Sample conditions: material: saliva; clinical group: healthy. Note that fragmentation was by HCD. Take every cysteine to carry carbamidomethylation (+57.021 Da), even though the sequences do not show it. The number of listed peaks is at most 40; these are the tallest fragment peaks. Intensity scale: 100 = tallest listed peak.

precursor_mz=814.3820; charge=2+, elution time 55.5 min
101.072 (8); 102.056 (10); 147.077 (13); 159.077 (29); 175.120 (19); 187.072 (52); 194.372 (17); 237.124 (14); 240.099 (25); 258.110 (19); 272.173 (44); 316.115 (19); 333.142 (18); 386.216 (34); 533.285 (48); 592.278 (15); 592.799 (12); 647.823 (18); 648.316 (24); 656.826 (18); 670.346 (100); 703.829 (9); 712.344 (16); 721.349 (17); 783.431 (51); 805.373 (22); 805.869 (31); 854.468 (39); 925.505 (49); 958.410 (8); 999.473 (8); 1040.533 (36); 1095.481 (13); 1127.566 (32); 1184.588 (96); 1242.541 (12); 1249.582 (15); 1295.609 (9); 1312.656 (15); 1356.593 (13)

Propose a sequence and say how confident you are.
1. GEEQGSDAALHFNPR | almost certain

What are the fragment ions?
ion	m/z
imm Q	101.072
imm E	102.056
a2	159.077
y1	175.120
b2	187.072
internal EQ-H2O	240.099
internal EQ	258.110
y2	272.173
b3	316.115
y3	386.216
y4	533.285
y11^2	592.799
y12-H2O^2	647.823
y12-NH3^2	648.316
y12^2	656.826
y5	670.346
y13-H2O^2	712.344
y13^2	721.349
y6	783.431
prec-H2O^2	805.373
prec-NH3^2	805.869
y7	854.468
y8	925.505
b10	958.410
y9	1040.533
b11	1095.481
y10	1127.566
y11	1184.588
b12	1242.541
y12-NH3	1295.609
y12	1312.656
b13	1356.593

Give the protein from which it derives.
Galectin-7 (LGALS7, P47929), residues 40 to 54.

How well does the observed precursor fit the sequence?
The calculated m/z comes out at 814.3766, for an error of +6.6 ppm.

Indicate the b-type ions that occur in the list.
b2, b3, b10, b11, b12 and b13.